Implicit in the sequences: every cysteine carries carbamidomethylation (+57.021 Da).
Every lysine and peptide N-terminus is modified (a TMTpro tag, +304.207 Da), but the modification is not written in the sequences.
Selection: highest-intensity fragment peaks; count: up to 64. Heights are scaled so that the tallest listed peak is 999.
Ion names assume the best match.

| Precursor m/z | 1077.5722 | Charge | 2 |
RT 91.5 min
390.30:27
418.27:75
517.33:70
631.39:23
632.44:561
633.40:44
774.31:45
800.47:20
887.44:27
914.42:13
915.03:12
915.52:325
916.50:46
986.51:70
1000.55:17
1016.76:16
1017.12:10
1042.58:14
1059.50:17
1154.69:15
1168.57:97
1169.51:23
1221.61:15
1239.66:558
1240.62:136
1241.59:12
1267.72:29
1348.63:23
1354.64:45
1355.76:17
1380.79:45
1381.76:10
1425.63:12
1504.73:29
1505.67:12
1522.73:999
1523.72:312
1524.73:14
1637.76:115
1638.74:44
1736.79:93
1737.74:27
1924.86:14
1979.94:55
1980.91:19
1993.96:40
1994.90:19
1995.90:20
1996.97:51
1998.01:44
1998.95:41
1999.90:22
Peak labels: y6 774.31 | y7 887.44 | y10 1168.57 | y11 1239.66 | y12 1354.64 | y14 1522.73 | y15 1637.76 | y16 1736.79 | b1 418.27 | b2 517.33 | b3 632.44 | b5 800.47 | b6 915.52 | b7 986.51 | b9 1154.69 | b10 1267.72 | b11 1380.79 | b16 1979.94 | y11-18 1221.61 | y14-18 1504.73 | a1 390.30 | b3 M+1 633.40 | b6 M+1 916.50 | y10 M+1 1169.51 | y11 M+1 1240.62 | y12 M+1 1355.76 | b11 M+1 1381.76 | y14 M+1 1523.72 | y15 M+1 1638.74 | y16 M+1 1737.74 | b16 M+1 1980.91
Likeliest peptide: LVDPADAPALLGTYYDR
P(correct): 99%
Modified residues: only the fixed ones
Formula: C92[13C]7H153N21[15N]2O30
Theoretical neutral mass: 2153.1329 Da
Error: -1.4 ppm
Explained intensity: 90%
Backbone bonds with an ion: 10 of 16
Protein: Enhanced intracellular survival protein (KY5_3702, A0A291QA97)
Organism: Streptomyces formicae
Measured neutral mass: 2153.130 Da
Order not shown by the fragments: P4-A5, P8-A9, G12-D16

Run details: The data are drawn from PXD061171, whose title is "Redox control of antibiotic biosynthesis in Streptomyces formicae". The sample was taken from Streptomyces formicae. Sample conditions: material: whole-cell biomass; medium: SFM agar; time: 5 days growth. Proteins were cut into peptides with trypsin. Spectra were recorded on Orbitrap Eclipse using CID fragmentation. Fragment tolerance: 0.5 m/z.